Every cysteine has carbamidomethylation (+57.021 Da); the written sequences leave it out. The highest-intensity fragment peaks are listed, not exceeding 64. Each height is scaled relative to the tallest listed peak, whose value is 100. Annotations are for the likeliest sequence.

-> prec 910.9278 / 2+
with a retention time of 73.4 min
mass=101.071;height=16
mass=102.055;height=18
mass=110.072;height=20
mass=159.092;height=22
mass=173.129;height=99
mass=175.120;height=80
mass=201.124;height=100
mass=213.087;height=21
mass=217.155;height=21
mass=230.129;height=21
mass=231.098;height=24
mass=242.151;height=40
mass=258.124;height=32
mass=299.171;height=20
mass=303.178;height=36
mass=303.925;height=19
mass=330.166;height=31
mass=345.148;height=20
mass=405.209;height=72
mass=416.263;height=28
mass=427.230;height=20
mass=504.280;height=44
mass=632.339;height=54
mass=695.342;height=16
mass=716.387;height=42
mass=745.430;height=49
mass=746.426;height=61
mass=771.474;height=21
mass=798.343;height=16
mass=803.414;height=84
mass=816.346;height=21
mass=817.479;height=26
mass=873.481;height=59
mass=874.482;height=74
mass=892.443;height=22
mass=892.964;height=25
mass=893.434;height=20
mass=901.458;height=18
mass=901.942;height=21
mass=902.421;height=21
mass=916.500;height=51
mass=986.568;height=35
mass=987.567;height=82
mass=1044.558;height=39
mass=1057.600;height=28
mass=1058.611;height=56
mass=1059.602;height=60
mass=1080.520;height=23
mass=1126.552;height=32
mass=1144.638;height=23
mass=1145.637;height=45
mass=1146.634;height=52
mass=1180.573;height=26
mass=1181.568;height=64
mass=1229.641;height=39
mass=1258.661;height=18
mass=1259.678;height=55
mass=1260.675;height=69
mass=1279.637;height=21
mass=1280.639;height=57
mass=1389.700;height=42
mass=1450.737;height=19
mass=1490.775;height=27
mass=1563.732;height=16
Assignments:
- 175.120: y1 +R
- 303.178: y2 +Q
- 416.263: y3 +I
- 716.387: y6 +GGW
- 803.414: y7 +S
- 916.500: y8 +L
- 1044.558: y9 +Q
- 1229.641: y11 +GQ
- 695.342: y12²⁺ +C
- 1563.732: y14 +SS
- 258.124: b2 +WA
- 230.129: a2
- 902.421: precursor-NH3²⁺
- 427.230: internal-GQQL
- 101.071: imm. Q
- 159.092: imm. W
Sequence: WASSCGQQLSGGWIQR
Confidence: almost certain
Mods: only the fixed ones; Calculated monoisotopic mass: 1819.8424 Da; Precursor mass error: -0.7 ppm; Share of listed intensity explained: 23%; Bonds covered: 10 of 15; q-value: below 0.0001; Protein's organism: Mus musculus; Observed mass: 1819.841 Da; Order taken from the database: W1-A2, G6-Q7, G11-W13

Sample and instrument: The specimen is from Mus musculus. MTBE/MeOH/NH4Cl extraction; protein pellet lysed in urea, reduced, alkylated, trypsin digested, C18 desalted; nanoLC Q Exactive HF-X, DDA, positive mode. Sample conditions: genotype: wild type; health: healthy. Proteolysis: trypsin. Fragmentation by HCD; spectra measured on Q Exactive HF-X.